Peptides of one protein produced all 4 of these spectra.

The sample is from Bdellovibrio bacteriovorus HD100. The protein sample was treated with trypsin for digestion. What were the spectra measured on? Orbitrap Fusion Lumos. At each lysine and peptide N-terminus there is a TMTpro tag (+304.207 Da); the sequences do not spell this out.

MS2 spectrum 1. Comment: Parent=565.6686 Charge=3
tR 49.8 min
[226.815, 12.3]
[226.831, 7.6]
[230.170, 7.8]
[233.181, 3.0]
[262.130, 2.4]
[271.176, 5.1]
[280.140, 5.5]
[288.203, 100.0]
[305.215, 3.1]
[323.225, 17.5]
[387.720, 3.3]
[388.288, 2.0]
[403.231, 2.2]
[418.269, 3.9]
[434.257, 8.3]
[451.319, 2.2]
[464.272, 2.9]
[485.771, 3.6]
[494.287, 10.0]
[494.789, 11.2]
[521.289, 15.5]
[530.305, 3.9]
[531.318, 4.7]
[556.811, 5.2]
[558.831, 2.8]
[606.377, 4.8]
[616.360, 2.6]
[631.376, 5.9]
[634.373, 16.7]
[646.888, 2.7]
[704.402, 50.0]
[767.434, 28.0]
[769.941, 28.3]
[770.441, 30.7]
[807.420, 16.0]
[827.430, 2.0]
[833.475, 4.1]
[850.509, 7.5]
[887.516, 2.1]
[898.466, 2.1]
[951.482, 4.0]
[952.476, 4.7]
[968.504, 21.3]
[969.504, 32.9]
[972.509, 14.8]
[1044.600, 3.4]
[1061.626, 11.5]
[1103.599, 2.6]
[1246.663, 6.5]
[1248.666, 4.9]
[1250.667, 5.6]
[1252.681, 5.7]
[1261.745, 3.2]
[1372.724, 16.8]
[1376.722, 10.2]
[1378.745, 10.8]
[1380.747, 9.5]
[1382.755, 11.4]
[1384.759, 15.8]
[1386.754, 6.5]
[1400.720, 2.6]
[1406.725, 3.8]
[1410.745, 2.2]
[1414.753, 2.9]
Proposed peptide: ESLPEKDLR
Estimated confidence: confident
Annotated peaks:
288.203,y2
403.231,y3
418.269,y4^2
1061.626,y6
531.318,y6^2
1261.745,y8
631.376,y8^2
434.257,b1
521.289,b2
634.373,b3
646.888,b6^2
704.402,b7^2
271.176,y2-NH3
1044.600,y6-NH3
616.360,b3-H2O
606.377,a3
887.516,internal-PEKDL
305.215,cleaved tag

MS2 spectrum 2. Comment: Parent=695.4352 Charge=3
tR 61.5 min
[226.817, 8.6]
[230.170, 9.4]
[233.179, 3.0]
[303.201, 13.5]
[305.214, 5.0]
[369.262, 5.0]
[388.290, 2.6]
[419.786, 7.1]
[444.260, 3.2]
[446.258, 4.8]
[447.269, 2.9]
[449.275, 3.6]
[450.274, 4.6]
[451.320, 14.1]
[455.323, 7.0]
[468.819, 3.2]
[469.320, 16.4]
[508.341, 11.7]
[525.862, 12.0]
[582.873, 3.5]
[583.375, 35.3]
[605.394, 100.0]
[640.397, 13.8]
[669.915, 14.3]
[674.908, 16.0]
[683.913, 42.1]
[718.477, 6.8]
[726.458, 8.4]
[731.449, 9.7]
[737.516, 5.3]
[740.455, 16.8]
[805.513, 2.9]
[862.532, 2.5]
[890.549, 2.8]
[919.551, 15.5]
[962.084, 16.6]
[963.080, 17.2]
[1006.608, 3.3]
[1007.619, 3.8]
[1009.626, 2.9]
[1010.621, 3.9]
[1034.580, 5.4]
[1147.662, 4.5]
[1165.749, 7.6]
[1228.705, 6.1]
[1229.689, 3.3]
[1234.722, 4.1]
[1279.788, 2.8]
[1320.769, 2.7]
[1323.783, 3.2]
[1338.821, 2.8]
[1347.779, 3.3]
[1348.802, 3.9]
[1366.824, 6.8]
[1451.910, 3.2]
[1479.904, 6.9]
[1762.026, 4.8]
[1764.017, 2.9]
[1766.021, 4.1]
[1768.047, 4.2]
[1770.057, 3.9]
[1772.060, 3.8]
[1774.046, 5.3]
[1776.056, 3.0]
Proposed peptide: KTVLDGGSLPGK
Estimated confidence: confident
Annotated peaks:
451.320,y1
508.341,y2
605.394,y3
303.201,y3^2
718.477,y4
805.513,y5
862.532,y6
919.551,y7
1034.580,y8
1147.662,y9
1347.779,y11
737.516,b1
369.262,b1^2
419.786,b2^2
469.320,b3^2
525.862,b4^2
1165.749,b5
583.375,b5^2
1279.788,b7
640.397,b7^2
1366.824,b8
683.913,b8^2
1479.904,b9
740.455,b9^2
1348.802,b8-H2O
674.908,b8-H2O^2
731.449,b9-H2O^2
1338.821,a8
1451.910,a9
305.214,cleaved tag

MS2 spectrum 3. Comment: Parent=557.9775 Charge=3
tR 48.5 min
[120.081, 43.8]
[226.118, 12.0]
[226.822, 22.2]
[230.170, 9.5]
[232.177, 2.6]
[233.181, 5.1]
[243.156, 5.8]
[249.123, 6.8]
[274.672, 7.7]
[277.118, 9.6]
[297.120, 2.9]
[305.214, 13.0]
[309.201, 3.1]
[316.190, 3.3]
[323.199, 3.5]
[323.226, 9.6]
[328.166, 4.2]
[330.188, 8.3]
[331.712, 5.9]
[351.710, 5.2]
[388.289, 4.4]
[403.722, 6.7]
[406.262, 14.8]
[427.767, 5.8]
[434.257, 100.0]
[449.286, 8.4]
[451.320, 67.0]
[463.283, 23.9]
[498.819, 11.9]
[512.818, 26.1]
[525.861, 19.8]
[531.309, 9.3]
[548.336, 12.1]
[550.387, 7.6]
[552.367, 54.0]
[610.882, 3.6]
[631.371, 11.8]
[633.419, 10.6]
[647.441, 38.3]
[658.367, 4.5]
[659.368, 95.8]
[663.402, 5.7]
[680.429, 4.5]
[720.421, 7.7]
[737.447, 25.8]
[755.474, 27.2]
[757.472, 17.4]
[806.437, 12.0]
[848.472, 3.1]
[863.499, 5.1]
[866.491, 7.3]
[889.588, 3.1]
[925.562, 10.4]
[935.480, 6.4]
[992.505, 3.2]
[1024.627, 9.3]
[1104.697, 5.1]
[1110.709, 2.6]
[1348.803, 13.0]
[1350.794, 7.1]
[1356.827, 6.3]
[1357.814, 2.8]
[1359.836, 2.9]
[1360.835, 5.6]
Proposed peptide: EPQFEGQTK
Estimated confidence: confident
Annotated peaks:
451.320,y1
552.367,y2
680.429,y3
737.447,y4
866.491,y5
434.257,b1
531.309,b2
659.368,b3
806.437,b4
935.480,b5
992.505,b6
663.402,y3-NH3
331.712,y3-H2O^2
720.421,y4-NH3
848.472,y5-H2O
406.262,a1
631.371,a3
226.118,internal-PQ
249.123,internal-FE-CO
277.118,internal-FE
120.081,Imm-F
305.214,cleaved tag

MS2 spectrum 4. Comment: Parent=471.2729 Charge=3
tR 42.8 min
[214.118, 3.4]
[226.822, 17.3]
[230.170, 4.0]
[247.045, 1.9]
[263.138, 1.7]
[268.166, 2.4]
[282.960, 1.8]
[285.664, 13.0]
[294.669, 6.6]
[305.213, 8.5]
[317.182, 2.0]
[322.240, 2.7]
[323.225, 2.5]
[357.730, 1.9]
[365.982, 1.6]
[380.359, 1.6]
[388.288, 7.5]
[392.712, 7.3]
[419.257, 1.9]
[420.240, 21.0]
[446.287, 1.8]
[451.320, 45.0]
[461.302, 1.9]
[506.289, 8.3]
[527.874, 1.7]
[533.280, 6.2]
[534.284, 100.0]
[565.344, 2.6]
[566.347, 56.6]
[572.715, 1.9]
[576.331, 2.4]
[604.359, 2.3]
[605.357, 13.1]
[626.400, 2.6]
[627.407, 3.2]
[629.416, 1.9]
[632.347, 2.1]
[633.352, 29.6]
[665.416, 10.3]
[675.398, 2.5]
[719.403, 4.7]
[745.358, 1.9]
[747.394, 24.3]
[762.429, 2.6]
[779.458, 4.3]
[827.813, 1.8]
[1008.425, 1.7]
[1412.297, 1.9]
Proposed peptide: DNVNVDK
Estimated confidence: confident
Annotated peaks:
451.320,y1
566.347,y2
665.416,y3
779.458,y4
420.240,b1
534.284,b2
633.352,b3
747.394,b4
762.429,y4-NH3
506.289,a2
605.357,a3
719.403,a4
214.118,internal-NV
305.213,cleaved tag

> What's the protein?
DNA gyrase subunit B (gyrB, Q6MRR8).

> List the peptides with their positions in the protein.
EPQFEGQTK (333-341), KTVLDGGSLPGK (399-410), DNVNVDK (485-491), ESLPEKDLR (574-582).

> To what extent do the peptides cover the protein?
That is 37 of 806 residues, so 5%.